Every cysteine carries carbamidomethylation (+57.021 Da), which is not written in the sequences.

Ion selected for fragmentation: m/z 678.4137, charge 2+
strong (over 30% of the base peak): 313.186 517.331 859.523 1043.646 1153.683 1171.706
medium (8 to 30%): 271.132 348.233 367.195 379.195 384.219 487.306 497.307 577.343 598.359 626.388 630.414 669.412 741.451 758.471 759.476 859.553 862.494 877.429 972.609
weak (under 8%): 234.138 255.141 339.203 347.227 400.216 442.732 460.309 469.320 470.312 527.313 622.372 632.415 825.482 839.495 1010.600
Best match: IAQAITQIGLISK [almost certain]
Theoretical neutral mass: 1354.8184 Da
Intensity explained: 77%
Bonds covered: 9 of 12
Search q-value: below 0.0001
Protein: 2-oxo-4-hydroxy-4-carboxy-5-ureidoimidazoline decarboxylase (CCNA_02689, A0A0H3CCU1)
Residues: 153-165
Protein's organism: Caulobacter vibrioides
Observed mass: 1354.813 Da
Termini: one end was not made by the enzyme
Fragment annotation:
313.186,b(3)
347.227,y(3)
367.195,b(4)-NH3
384.219,b(4)
400.216,TQIG internal
460.309,y(4)
497.307,b(5)
517.331,y(5)
577.343,y(11)-H2O^2+
598.359,b(6)
630.414,y(6)
669.412,precursor-H2O^2+
741.451,y(7)-NH3
758.471,y(7)
839.495,b(8)
859.523,y(8)
972.609,y(9)
1043.646,y(10)
1153.683,y(11)-H2O
1171.706,y(11)

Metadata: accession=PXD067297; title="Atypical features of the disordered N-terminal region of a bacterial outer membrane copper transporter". Organism: Caulobacter vibrioides NA1000. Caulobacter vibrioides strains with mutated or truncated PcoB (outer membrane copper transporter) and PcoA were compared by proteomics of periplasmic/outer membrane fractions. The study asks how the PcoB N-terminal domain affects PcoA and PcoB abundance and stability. Conditions of this sample: strain: NA1000; medium: PYE. Peptides were generated by digestion with trypsin. The peptides were measured on timsTOF Pro.